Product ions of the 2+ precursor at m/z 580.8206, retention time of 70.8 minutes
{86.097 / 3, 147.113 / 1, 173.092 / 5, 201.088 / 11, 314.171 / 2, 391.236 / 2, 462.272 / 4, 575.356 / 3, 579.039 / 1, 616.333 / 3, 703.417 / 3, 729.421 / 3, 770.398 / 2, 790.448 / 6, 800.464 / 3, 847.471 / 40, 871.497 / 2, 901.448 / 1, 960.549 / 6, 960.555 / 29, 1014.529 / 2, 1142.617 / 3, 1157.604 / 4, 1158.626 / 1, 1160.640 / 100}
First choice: AELGSQLAMLK
Probability: 0.99
Modified residues: none
Chemical formula: C50H89N13O16S
Precursor mass error: -0.4 ppm
Explained intensity: 89%
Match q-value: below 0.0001
Protein match: Acetyl-coenzyme A carboxylase carboxyl transferase subunit alpha (accA, A0A1B3CNK2)
Location: 285-295
Organism: Pseudomonas fluorescens
Neutral mass: 1159.627 Da
Residues the ladder does not order: A1-E2
Assigned peaks: 147.113 is y1, 391.236 is y3, 462.272 is y4, 575.356 is y5, 703.417 is y6, 790.448 is y7, 847.471 is y8, 960.555 is y9, 201.088 is b2, 314.171 is b3, 770.398 is b8, 901.448 is b9, 1014.529 is b10, 173.092 is a2, 1160.640 is p, 86.097 is immonium L/I

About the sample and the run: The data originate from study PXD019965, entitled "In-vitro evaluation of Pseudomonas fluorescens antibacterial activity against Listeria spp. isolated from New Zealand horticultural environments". Sample origin: Pseudomonas fluorescens. Sample conditions: material: cells; medium: BHI broth; time: 24 h growth; extract: whole-cell lysate, tryptic digest. Proteins were subjected to digestion with trypsin. Acquisition instrument: TripleTOF 6600.